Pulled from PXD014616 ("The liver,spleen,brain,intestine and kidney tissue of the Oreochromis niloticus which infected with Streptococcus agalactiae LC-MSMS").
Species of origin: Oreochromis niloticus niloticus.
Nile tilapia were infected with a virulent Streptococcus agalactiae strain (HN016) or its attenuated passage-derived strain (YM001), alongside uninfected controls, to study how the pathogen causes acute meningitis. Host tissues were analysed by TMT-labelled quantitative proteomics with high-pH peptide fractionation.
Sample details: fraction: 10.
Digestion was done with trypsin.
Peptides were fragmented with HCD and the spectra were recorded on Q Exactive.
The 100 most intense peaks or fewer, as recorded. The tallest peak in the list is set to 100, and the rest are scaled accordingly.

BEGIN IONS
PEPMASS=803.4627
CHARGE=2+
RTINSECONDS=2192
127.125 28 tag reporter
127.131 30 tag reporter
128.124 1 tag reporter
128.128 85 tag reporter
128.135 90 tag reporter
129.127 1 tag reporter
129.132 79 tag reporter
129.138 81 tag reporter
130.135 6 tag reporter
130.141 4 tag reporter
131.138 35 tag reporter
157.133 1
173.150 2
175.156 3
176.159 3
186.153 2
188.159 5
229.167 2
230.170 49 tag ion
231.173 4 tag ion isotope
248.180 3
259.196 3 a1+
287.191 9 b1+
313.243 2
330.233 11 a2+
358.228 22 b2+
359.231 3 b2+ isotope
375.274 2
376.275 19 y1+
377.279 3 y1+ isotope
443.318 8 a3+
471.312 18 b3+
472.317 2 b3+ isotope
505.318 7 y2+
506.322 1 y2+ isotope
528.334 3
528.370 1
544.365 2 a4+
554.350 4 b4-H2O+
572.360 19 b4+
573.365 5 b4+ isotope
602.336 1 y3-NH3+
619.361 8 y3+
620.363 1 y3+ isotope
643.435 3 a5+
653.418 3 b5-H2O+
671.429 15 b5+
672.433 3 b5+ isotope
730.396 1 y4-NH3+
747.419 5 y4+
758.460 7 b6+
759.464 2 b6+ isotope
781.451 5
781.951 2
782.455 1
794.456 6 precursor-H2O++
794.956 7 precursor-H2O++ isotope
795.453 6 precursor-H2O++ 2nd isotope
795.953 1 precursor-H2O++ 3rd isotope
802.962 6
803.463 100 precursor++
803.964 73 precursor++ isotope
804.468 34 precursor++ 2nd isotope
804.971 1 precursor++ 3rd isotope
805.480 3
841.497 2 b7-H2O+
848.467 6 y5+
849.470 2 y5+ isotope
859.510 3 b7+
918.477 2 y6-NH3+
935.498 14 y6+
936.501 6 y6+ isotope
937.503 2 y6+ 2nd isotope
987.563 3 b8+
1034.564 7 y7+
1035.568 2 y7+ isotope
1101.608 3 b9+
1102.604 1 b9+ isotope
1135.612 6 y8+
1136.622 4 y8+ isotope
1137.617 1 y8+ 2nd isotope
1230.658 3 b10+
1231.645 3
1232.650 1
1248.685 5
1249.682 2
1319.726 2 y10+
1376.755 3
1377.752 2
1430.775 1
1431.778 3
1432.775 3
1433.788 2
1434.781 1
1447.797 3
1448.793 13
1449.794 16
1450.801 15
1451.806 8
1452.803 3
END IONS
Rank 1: (tmt)-GALTVSTQNEK(tmt)
Estimated confidence: 99%
Mods: a TMT 6/10/11-plex tag on the N-terminus and a TMT 6/10/11-plex tag on K11
Bond coverage: 10 of 10
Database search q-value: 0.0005
Termini: one end was not made by the enzyme
Residues whose order the peaks leave open: none